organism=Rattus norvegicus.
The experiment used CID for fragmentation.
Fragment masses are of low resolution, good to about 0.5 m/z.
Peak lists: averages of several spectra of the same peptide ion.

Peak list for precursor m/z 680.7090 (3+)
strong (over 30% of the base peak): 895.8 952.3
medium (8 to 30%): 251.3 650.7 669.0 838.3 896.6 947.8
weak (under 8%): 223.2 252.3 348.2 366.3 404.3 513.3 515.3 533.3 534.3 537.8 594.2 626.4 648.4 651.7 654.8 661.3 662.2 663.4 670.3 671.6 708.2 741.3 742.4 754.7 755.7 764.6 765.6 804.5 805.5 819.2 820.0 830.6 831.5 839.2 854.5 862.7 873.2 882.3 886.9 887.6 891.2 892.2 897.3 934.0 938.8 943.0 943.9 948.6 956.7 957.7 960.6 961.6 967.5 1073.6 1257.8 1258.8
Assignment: HLDFLDILLGVRDESGIK
Certainty: 99%
Modifications: none
Monoisotopic mass: 2039.1051 Da
Bonds covered: 13 of 17
Protein match: Cytochrome P450 4B1 (Cyp4b1, P15129)
Position in protein: 282-299
Organism: Rattus norvegicus
Residues whose order the peaks leave open: G10-D13, S15-G16
Labelled peaks:
y4 404.3
y5 533.3
y9 960.6
y10 1073.6
y12++ 650.7
y13++ 708.2
y14++ 764.6
y15++ 838.3
y16++ 895.8
y17++ 952.3
b2 251.3
b6 741.3
b7 854.5
b13++ 754.7
b14++ 819.2
b16++ 891.2
b17++ 947.8
b3-H2O 348.2
a2 223.2
y5 iso1 534.3
b6 iso1 742.4
y9 iso1 961.6